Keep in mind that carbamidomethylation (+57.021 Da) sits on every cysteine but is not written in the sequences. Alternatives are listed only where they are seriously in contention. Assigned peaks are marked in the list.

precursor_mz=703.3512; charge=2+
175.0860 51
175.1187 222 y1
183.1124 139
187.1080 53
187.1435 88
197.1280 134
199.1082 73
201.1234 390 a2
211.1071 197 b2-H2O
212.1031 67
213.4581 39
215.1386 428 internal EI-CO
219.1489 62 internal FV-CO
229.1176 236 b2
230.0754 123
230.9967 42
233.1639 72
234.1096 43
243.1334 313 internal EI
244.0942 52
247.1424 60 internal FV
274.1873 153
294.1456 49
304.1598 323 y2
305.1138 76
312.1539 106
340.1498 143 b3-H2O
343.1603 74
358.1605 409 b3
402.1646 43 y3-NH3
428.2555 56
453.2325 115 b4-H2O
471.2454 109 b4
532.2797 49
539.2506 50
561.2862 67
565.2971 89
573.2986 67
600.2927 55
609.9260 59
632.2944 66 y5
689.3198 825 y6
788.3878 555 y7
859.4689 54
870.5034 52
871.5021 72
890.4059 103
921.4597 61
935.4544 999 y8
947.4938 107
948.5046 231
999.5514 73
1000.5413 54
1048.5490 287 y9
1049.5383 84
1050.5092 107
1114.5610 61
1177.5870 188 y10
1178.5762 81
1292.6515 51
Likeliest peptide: EVEIFVGNVDER
Assignment confidence: 99%
Modifications: none
Precursor mass error: -0.5 ppm
Explained intensity: 66%
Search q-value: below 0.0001
Protein: Uracil phosphoribosyltransferase (upp, O67914)
Organism: Aquifex aeolicus

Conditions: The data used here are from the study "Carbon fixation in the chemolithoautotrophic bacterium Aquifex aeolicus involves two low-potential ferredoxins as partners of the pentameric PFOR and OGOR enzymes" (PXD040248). Organism of origin: Aquifex aeolicus. The sample: strain: VF5; material: cells; medium: SME mineral medium with thiosulfate under H2/CO2; time: late exponential phase; extract: total protein extract (5% SDS), S-Trap digestion. Proteolytic enzyme: trypsin. Note that the data were acquired on Q Exactive with HCD fragmentation.